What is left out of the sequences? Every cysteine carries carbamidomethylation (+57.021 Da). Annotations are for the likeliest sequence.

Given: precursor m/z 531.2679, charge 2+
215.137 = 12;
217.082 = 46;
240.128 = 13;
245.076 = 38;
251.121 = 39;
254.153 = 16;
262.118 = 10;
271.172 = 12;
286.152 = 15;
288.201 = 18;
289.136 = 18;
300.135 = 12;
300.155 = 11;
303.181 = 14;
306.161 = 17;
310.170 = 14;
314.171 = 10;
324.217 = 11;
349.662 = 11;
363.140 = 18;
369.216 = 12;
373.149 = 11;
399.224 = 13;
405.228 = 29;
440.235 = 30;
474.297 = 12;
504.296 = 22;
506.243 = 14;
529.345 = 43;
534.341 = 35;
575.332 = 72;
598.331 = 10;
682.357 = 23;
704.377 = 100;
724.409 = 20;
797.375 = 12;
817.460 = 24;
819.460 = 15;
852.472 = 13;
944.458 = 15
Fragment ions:
306.161 → y2+
405.228 → y3+
504.296 → y4+
575.332 → y5+
704.377 → y6+
817.460 → y7+
245.076 → b2+
289.136 → y2-NH3+
217.082 → a2+
300.155 → EAV internal
314.171 → IEA internal
399.224 → EAVV internal
Leading candidate: DEIEAVVMR
Chance of being right: 0.99
PTMs: none
Bond coverage: 6 of 8
Neutral mass: 1060.521 Da
Order not fixed by the main ion series: D1-E2, M8-R9

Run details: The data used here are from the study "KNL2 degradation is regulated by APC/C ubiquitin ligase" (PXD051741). organism=Arabidopsis thaliana. Sample details: extract: IgG bead affinity purification, in-gel tryptic digest. The peptides result from digestion with trypsin. Recorded on maXis.